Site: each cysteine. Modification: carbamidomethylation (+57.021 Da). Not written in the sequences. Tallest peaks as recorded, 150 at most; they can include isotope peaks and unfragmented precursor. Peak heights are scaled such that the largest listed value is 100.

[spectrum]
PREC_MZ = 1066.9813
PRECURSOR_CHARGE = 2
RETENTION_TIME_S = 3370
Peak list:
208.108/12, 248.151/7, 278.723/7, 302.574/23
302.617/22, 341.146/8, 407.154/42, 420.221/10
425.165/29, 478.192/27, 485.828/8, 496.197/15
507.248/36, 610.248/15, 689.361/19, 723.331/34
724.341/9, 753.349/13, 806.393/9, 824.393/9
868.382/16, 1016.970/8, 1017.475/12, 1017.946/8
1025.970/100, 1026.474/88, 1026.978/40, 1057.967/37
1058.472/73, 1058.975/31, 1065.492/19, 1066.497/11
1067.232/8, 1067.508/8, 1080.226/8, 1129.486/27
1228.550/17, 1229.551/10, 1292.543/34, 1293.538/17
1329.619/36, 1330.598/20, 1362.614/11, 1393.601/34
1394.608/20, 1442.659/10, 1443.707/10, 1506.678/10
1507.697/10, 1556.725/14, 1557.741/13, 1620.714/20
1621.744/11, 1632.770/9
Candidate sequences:
1) QPDTANLTYNFDM(+15.99)VSTSGR (99%)
Mods: oxidation on M13; Molecular formula: C89H137N25O34S; Monoisotopic mass: 2131.9480 Da; Mass error: -0.0 ppm; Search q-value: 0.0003; From protein: Cholesterol oxidase (ASPBRDRAFT_204420, A0A1L9URA2); Protein positions: 806-824; Precursor neutral mass: 2131.948 Da; Order not shown by the fragments: Q1-D3, T4-A5, N10-F11, M13-V14, T16-R19
Fragment annotation: 208.11 b2-H2O; 341.15 b3; 420.22 y4; 425.17 b4-NH3; 496.20 b5-NH3; 507.25 y5; 610.25 b6-NH3; 723.33 b7-NH3; 724.34 b7-NH3 iso1; 753.35 y7; 824.39 b8-NH3; 868.38 y8; 1057.97 precursor-H2O^2; 1058.47 precursor-NH3^2; 1058.98 precursor-NH3^2 iso1; 1065.49 y10-CH4SO; 1066.50 y10-CH4SO iso1; 1067.51 y10-CH4SO iso2; 1129.49 y10; 1228.55 y11-CH4SO; 1229.55 y11-CH4SO iso1; 1292.54 y11; 1293.54 y11 iso1; 1362.61 b12-H2O; 1393.60 y12; 1394.61 y12 iso1; 1506.68 y13; 1556.73 y14-CH4SO; 1557.74 y14-CH4SO iso1; 1620.71 y14

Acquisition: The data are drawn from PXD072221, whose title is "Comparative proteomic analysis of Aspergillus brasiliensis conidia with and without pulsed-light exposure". The sample comes from Aspergillus brasiliensis CBS 101740. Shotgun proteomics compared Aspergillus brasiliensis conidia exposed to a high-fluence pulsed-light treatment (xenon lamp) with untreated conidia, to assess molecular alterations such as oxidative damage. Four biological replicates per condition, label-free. Digestion was done with trypsin. MS instrument: Q Exactive HF.